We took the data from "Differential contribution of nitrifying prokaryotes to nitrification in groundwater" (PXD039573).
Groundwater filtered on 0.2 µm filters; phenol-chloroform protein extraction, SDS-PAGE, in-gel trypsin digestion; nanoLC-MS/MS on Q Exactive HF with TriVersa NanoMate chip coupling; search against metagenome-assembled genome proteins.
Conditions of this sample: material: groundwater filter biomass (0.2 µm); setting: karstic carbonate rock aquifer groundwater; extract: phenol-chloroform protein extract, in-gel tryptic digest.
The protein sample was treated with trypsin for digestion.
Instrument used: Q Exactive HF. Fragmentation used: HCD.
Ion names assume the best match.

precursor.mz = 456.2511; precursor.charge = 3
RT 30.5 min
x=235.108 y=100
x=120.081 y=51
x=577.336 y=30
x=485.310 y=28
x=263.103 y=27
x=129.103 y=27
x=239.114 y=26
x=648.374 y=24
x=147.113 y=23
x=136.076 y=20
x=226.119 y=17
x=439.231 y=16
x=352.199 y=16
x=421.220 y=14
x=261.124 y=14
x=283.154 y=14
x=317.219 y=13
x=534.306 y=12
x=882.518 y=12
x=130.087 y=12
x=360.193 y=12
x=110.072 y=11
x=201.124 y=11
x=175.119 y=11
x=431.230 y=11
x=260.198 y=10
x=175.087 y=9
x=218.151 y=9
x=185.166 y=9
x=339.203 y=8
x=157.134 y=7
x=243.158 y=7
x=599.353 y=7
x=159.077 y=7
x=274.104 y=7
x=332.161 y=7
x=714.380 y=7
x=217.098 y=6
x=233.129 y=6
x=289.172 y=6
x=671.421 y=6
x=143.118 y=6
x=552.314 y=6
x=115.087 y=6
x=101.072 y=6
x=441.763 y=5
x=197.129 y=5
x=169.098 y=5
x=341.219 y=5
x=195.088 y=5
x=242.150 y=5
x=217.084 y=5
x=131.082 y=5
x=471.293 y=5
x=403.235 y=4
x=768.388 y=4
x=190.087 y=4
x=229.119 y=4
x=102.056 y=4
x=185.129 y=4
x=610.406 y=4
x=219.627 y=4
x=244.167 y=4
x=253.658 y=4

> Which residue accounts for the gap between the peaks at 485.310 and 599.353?
A gap of 114.043 fits asparagine (N), residue mass 114.043.

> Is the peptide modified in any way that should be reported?
No modifications to list.

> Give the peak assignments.
* 101.07 = Imm-Q
* 110.07 = Imm-H
* 129.10 = y1-H2O
* 130.09 = y1-NH3
* 147.11 = y1
* 239.11 = b2
* 243.16 = y4^2
* 260.20 = y2
* 339.20 = internal PQL
* 352.20 = b3
* 421.22 = b4-H2O
* 439.23 = b4
* 485.31 = y4
* 534.31 = b5-H2O
* 552.31 = b5
* 599.35 = y5
* 714.38 = y6
* 768.39 = b7

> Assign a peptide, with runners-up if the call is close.
THLSITDNPQLK 99%

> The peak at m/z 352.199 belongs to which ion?
Identity of m/z 352.199: b3 - the first 3 residues (THL), charge 1+.

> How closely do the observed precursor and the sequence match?
The mass error is +4.6 ppm, as the calculated m/z is 456.2490.